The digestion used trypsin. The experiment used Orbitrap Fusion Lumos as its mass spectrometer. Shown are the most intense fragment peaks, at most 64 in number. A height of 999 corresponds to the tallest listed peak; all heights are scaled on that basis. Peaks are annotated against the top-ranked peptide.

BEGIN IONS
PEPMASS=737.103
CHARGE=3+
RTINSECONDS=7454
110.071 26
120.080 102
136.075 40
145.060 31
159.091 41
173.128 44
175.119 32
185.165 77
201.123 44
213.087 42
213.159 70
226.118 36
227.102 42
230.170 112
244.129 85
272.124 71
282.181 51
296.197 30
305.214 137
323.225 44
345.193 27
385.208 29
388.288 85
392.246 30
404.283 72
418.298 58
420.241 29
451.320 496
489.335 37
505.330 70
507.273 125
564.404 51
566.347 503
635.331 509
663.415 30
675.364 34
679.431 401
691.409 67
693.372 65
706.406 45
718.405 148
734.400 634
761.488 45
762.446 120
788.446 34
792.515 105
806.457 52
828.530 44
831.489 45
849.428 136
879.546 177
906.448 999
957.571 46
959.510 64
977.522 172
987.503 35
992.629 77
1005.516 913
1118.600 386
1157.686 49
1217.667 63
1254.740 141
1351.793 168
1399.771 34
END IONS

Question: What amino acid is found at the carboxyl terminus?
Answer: K (lysine).

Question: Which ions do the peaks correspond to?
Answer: 173.128 [int. LS-CO] | 185.165 [int. VL-CO] | 201.123 [int. LS] | 213.159 [int. VL] | 272.124 [int. VN[+0.9840]G] | 305.214 [tag ion] | 385.208 [int. N[+0.9840]GVL] | 392.246 [b1] | 451.320 [y1] | 507.273 [b2] | 566.347 [y2] | 635.331 [b3] | 679.431 [y3] | 706.406 [a4] | 734.400 [b4] | 792.515 [y4] | 849.428 [b5] | 879.546 [y5] | 906.448 [b6] | 977.522 [a7] | 987.503 [b7-H2O] | 992.629 [y6] | 1005.516 [b7] | 1118.600 [b8] | 1217.667 [b9] | 1399.771 [b11-H2O]

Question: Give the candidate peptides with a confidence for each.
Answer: [+304.2071]-SDQVN[+0.9840]GVLVLSLLDK[+304.2071]
Est. probability: 99%

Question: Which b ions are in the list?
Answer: b1, b2, b3, b4, b5, b6, b7, b8 and b9.

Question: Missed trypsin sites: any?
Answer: No site was missed.